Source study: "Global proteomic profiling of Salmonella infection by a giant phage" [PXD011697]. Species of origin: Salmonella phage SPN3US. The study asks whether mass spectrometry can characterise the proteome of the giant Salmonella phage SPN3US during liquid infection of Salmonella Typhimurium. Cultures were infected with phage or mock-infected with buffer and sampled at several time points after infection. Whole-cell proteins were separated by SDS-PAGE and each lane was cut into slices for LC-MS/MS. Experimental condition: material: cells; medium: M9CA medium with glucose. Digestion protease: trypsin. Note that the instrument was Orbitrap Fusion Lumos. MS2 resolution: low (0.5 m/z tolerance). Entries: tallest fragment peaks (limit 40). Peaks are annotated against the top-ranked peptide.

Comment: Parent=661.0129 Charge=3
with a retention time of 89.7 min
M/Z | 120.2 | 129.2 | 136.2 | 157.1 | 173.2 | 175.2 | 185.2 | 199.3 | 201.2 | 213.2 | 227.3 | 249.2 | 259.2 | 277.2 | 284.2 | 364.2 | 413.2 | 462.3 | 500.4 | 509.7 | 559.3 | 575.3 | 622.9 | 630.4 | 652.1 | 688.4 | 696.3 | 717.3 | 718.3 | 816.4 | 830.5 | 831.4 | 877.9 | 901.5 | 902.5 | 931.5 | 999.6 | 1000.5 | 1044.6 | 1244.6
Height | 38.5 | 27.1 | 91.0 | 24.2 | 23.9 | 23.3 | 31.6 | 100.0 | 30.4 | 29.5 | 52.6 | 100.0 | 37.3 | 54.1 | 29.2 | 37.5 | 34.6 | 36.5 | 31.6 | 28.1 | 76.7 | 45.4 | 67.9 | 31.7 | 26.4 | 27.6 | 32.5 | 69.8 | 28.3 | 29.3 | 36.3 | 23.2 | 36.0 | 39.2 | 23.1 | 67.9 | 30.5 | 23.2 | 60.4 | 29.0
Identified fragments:
| m/z | ion |
|---|---|
| 199.3 | a2+ |
| 136.2 | imm Y |
| 622.9 | y10++ |
| 227.3 | b2+ |
| 120.2 | imm F |
| 877.9 | y14++ |
| 696.3 | y11++ |
| 816.4 | b7-H2O+ |
| 1244.6 | y10+ |
| 509.7 | y8++ |
| 129.2 | y1-H2O+ |
Peptide matches:
1. ILSLYFPEHFINIC[Carbamidomethyl]SK (good, 90%)
Modifications: carbamidomethylation on C14
Formula: C94H141N21O24S
Calculated mass: 1980.0179 Da
Backbone bonds with an ion: 4 of 15
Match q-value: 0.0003
Observed mass: 1980.017 Da
Stretches of unproven order: S3-Y5, P7-E8, H9-K16